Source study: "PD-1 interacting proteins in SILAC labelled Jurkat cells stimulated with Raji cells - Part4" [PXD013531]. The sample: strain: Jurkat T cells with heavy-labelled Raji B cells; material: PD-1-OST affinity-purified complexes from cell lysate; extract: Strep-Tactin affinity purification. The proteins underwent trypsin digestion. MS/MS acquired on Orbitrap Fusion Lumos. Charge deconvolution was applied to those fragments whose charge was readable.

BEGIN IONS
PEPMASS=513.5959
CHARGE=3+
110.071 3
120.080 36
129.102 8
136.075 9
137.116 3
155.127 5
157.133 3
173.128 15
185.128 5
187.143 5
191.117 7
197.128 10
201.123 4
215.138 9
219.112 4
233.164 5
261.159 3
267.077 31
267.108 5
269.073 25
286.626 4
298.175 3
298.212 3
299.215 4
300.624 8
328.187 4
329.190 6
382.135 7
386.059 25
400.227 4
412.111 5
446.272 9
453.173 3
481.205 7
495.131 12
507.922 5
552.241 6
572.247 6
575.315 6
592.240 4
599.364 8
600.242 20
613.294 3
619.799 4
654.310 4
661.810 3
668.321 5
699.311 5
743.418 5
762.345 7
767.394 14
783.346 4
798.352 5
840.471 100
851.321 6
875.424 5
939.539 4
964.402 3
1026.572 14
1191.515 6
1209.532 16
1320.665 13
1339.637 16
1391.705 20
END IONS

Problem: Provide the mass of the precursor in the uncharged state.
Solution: The calculation (m/z − 1.00728) × 3 returns 1537.766 Da.

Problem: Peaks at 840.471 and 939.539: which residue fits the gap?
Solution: Gap of 99.068 observed, consistent with residue mass 99.068 for valine (V).

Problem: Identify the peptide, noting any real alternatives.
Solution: FADEHVPGSPFTVK[Label:13C(6)15N(2)]
Match confidence: 99%

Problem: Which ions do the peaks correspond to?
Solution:
| m/z | ion |
|---|---|
| 110.071 | imm H |
| 120.080 | imm F |
| 137.116 | y1-H2O+ |
| 155.127 | y1+ |
| 191.117 | a2+ |
| 219.112 | b2+ |
| 300.624 | b5++ |
| 382.135 | int DEH |
| 453.173 | int ADEH |
| 481.205 | int DEHV |
| 507.922 | prec-NH3+++ |
| 572.247 | a5+ |
| 599.364 | y5+ |
| 600.242 | b5+ |
| 699.311 | b6+ |
| 743.418 | y7+ |
| 840.471 | y8+ |
| 939.539 | y9+ |
| 1320.665 | y12+ |
| 1391.705 | y13+ |

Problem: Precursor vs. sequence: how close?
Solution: A theoretical m/z of 513.5958 puts the error at +0.1 ppm.